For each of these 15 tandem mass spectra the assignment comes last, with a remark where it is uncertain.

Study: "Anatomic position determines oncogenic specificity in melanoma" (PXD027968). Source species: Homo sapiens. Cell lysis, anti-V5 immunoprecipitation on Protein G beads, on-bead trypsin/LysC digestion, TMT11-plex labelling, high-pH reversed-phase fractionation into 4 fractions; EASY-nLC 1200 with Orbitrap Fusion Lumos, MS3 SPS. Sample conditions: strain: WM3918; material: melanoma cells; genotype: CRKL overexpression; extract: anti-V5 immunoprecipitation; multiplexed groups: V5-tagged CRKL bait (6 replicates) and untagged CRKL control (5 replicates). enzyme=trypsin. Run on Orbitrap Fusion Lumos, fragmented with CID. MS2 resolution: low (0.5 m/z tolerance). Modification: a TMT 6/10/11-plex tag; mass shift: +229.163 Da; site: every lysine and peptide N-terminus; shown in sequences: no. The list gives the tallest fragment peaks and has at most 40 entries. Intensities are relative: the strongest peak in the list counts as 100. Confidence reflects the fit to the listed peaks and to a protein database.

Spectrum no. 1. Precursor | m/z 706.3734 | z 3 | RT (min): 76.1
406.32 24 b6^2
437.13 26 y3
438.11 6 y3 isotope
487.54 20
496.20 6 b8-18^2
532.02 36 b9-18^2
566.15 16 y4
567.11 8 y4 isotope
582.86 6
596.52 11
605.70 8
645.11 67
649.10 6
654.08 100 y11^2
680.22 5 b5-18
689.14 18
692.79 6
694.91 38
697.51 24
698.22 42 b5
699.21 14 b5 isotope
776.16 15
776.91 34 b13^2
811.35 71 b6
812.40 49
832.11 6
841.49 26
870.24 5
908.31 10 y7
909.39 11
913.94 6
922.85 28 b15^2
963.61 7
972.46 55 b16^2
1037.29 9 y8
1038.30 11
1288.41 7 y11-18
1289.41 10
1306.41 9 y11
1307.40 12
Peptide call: VSAPNLPTAEDNLEYVR (good)
Molecular formula: C90[13C]4H150N23[15N]O31

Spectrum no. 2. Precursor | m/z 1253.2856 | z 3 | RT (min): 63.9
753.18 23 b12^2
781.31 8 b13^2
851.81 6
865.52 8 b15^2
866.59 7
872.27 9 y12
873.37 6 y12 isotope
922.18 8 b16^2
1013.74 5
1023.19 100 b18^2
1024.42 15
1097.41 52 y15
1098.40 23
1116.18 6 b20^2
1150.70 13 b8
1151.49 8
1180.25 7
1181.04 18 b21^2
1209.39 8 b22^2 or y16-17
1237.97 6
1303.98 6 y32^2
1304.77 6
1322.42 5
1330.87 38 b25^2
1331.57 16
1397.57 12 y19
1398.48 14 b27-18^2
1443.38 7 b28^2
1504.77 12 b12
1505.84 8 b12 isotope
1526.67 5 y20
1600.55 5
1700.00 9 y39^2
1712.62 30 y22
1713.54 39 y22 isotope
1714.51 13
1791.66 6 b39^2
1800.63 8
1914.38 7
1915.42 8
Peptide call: ESPRPLQLPGAEGPAISDGEEGGGEPGAGGGAAGAAGAGR isolated at M+1 (good)
Molecular formula: C153[13C]4H251N48[15N]O58

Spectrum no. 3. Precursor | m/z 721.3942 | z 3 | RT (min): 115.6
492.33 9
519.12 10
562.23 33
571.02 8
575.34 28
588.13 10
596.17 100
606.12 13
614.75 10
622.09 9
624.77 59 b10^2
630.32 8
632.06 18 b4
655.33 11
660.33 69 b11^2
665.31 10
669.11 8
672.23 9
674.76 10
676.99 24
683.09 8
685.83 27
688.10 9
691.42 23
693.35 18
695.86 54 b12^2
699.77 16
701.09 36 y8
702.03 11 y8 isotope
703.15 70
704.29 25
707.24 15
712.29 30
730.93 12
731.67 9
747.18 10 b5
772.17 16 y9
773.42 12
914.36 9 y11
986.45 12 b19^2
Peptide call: AFLADPSAFVAAAPVAAATTA (good)
Molecular formula: C97[13C]4H157N22[15N]O29

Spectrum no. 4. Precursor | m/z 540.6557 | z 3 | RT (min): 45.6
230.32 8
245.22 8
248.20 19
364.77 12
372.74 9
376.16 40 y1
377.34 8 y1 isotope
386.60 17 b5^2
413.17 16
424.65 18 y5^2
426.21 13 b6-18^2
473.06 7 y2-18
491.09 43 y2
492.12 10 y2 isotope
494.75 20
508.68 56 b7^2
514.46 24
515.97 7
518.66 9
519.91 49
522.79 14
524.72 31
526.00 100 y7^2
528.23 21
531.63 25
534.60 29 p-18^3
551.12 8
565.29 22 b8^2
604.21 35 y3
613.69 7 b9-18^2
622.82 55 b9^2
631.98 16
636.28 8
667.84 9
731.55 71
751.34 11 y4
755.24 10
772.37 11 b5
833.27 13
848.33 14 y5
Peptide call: RPSTTPFIDK (firm)
Molecular formula: C68[13C]8H124N16[15N]2O20

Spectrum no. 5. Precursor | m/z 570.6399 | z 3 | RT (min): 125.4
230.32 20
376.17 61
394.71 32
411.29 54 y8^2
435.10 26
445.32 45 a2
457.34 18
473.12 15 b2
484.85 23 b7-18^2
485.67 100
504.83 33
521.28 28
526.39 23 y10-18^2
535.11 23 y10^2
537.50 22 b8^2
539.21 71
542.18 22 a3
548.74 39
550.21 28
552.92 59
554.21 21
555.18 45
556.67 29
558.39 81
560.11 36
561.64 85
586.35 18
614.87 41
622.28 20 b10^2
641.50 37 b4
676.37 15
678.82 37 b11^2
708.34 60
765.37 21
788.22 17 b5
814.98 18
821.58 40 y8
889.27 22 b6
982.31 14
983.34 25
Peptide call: DQPAFTPSGILTPH (fair)

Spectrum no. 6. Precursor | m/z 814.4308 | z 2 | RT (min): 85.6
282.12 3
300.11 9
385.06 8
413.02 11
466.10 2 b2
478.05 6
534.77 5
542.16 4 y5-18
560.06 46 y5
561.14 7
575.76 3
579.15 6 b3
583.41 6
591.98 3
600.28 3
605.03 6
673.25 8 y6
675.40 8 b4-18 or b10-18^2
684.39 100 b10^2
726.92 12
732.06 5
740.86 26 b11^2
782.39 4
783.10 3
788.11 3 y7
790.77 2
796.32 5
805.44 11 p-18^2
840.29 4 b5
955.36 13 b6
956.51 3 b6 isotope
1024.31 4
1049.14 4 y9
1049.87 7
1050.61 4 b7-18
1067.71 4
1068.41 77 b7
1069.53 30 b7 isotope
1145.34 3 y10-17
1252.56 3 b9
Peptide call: HVINFDLPSDIE (firm)
Molecular formula: C71[13C]4H115N16[15N]O23

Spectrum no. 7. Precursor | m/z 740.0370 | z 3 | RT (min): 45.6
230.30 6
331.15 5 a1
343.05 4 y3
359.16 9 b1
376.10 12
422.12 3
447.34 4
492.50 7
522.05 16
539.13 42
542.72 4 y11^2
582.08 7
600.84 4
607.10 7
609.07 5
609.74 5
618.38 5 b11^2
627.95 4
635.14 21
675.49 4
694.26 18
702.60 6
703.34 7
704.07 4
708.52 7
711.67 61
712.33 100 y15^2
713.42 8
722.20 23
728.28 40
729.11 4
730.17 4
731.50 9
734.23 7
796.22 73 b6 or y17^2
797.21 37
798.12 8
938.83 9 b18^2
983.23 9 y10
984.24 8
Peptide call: EPGDPAPPGSTPTNGDGVAPR (tentative)

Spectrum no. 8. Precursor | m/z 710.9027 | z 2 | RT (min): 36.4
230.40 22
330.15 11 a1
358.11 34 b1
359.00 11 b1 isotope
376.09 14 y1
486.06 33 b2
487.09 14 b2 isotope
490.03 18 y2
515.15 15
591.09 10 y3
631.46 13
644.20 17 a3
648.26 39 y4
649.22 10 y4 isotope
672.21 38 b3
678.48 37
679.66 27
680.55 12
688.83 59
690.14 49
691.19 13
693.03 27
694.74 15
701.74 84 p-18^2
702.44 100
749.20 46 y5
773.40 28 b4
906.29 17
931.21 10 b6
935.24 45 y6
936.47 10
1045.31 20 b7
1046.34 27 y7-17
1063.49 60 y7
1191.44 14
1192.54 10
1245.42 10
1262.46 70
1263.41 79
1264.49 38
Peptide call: QQWTGTNK (firm)
Molecular formula: C57[13C]8H103N15[15N]2O18

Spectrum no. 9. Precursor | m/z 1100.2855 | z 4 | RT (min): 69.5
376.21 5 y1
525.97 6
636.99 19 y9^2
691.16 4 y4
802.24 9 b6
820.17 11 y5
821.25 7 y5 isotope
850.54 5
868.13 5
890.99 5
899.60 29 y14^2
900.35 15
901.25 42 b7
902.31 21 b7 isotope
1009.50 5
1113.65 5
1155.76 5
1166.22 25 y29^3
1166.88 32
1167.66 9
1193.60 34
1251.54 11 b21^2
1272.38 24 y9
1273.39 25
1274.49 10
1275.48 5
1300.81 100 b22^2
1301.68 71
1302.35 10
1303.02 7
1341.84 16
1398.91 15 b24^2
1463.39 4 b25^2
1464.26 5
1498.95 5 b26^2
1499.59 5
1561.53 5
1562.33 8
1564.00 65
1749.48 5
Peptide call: STSEPAVPPEEAEPHTEPEEQVPVEAEPQNIEDEAK isolated at M+1 (good)
Molecular formula: C183[13C]8H296N44[15N]2O72

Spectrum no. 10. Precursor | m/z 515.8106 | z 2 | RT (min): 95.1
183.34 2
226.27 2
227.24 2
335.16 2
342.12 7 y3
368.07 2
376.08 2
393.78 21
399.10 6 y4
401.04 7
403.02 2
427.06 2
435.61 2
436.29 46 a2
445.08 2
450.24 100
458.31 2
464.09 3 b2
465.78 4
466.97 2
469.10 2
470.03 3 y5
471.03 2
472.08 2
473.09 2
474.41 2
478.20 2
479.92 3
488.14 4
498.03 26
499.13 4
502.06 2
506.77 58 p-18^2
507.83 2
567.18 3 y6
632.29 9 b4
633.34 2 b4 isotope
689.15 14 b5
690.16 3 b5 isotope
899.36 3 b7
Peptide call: FSPAGPIL (firm)
Molecular formula: C47[13C]4H80N9[15N]O12

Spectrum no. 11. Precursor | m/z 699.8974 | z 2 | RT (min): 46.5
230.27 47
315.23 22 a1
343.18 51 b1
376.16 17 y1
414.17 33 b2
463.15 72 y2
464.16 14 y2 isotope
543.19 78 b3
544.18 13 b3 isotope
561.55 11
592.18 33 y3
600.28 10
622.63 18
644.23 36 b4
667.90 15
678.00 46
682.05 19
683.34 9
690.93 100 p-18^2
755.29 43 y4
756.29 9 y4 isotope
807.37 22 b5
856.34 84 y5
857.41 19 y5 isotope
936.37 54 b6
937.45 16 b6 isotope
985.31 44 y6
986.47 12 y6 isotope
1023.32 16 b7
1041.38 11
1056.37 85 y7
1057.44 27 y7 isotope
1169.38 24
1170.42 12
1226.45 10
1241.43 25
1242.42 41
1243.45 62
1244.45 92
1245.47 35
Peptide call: LAETYESK (firm)
Molecular formula: C57[13C]8H105N11[15N]2O20

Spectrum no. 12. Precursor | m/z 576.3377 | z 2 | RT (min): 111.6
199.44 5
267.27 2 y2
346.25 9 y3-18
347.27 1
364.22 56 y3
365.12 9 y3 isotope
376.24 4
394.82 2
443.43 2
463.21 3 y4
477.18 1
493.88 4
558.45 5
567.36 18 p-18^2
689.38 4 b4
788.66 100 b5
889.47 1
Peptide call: FVNVVPTF (good)
Molecular formula: C54[13C]4H87N10[15N]O13

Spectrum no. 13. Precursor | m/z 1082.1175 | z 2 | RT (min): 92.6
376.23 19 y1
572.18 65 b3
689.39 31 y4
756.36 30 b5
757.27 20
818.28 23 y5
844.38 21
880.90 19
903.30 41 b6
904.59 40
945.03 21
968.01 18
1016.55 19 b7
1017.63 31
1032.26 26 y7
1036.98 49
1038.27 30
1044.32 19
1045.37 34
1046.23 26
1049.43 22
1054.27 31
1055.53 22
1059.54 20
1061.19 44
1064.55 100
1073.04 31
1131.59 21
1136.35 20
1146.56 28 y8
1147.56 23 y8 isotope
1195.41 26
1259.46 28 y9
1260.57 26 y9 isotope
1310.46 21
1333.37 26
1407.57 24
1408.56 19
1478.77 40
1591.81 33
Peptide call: VNEIAFINTLEAQNK isolated at M+1 (tentative) or VNEIAFIN(deam)TLEAQNK (tentative)

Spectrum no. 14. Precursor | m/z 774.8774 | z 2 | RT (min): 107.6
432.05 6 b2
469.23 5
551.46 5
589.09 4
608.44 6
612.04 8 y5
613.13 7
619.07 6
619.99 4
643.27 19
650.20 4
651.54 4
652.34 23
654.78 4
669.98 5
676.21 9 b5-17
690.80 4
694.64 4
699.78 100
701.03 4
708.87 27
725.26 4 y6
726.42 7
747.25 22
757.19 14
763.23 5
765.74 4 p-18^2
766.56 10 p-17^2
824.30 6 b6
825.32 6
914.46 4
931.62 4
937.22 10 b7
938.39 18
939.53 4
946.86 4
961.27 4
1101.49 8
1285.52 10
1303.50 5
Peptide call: TTGFGMIYDSLD (fair)

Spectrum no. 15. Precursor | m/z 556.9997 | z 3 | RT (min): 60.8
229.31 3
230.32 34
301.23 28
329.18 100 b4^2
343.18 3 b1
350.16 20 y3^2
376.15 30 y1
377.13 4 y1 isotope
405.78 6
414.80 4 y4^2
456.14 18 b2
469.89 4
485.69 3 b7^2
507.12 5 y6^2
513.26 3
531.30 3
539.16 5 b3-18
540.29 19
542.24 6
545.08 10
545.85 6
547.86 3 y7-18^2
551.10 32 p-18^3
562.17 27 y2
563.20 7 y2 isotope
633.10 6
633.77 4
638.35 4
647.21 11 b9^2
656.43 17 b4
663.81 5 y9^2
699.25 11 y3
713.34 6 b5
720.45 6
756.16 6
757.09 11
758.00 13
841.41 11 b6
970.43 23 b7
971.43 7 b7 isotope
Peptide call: LLTVGQEHWK (firm)
Molecular formula: C72[13C]8H127N17[15N]2O19